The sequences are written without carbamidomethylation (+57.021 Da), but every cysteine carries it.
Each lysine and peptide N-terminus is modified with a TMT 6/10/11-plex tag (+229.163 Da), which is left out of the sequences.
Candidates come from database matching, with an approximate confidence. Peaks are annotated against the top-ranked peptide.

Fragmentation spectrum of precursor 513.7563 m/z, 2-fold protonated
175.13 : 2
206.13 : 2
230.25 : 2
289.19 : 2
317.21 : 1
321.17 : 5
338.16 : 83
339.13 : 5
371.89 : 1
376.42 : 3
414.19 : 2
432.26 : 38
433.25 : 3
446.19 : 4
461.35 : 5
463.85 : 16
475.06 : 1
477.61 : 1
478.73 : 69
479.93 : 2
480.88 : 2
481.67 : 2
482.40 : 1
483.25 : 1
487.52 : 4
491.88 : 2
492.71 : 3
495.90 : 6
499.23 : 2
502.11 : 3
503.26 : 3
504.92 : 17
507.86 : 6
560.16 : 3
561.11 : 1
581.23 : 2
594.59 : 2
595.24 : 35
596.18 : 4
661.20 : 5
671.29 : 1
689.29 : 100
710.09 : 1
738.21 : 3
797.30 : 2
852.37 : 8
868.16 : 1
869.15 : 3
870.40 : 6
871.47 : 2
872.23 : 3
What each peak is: {"689.29": "b5", "338.16": "y2", "432.26": "b2", "595.24": "y5", "504.92": "precursor-H2O 2+", "852.37": "b6", "321.17": "y2-NH3", "596.18": "y5 M+1", "560.16": "b4", "433.25": "b2 M+1", "503.26": "b3", "175.13": "y1", "289.19": "a1", "317.21": "b1", "671.29": "b5-H2O", "561.11": "b4 M+1"}
Possible peptides: {"SDAGEYR": "99%"}
Formula: C40[13C]4H68N11[15N]O16
Calculated monoisotopic mass: 1025.4981 Da
Precursor error: -0.0 ppm

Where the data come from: Source organism: Mus musculus. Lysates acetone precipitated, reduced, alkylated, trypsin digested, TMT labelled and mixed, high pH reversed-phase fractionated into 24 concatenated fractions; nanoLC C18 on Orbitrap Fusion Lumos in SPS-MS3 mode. Peptides were generated by digestion with trypsin. Ions fragmented via CID. Expect fragment mass errors of up to 0.5 m/z.